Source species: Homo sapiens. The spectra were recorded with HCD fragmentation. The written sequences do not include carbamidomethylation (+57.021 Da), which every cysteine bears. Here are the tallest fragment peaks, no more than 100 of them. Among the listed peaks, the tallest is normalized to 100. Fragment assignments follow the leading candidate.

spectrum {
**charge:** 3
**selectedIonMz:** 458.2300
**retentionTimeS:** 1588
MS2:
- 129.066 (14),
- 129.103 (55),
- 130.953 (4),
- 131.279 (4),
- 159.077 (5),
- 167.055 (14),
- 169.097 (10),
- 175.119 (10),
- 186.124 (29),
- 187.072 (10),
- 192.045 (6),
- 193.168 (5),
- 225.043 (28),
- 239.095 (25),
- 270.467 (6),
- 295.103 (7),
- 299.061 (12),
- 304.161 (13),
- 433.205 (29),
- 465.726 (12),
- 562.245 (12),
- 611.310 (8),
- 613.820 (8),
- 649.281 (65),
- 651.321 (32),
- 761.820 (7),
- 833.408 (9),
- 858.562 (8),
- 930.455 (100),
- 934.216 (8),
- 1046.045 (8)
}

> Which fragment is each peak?
175.119 (y1), 304.161 (y2), 433.205 (y3), 562.245 (y4), 649.281 (y5), 833.408 (y7), 930.455 (y8), 465.726 (y8++), 651.321 (y12++), 129.066 (b2), 611.310 (b7), 159.077 (int. GE-CO), 169.097 (int. PA), 186.124 (int. GK), 187.072 (int. GE)

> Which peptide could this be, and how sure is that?
AGEGKPALSEEER - high

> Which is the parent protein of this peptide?
UBX domain-containing protein 1 (UBXN1, Q04323), residues 79 to 91.

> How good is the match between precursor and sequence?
+3.7 ppm, based on a calculated m/z of 458.2283.

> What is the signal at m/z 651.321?
What appears at m/z 651.321 is y12++, namely the last 12 residues (GEGKPALSEEER), charge 2+.